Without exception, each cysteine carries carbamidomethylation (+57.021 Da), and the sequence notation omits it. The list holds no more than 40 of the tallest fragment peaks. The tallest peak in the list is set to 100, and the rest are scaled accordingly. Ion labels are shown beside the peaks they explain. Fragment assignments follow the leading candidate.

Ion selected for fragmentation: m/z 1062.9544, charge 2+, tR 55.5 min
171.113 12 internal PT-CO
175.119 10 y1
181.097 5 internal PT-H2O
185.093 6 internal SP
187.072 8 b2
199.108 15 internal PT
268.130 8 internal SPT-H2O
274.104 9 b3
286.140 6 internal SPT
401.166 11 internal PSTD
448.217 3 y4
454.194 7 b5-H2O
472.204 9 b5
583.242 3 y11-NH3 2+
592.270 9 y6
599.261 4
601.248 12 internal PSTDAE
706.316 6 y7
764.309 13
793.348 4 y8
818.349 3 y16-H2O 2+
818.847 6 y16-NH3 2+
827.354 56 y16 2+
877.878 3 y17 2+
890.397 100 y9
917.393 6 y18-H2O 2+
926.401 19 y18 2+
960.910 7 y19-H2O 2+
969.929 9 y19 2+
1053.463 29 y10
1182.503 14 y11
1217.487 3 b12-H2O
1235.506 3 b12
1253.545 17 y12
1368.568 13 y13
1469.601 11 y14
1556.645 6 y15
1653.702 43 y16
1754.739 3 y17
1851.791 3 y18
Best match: DASPTPSTDAEYPSNGSSADR - near certain, 99%
Mods: none; Chemical formula: C85H129N25O39; Calculated monoisotopic mass: 2123.8879 Da; Precursor mass error: +3.0 ppm; Share of listed intensity explained: 97%; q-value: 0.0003; From protein: Cytoplasmic protein (NCK1, F1P4Q4); Organism: Gallus gallus; Neutral mass: 2123.894 Da

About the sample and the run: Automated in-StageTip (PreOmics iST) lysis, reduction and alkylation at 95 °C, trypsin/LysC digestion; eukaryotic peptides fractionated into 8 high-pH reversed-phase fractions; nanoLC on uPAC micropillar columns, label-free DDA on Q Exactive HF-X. The proteins underwent trypsin digestion. Fragment ions were generated by HCD.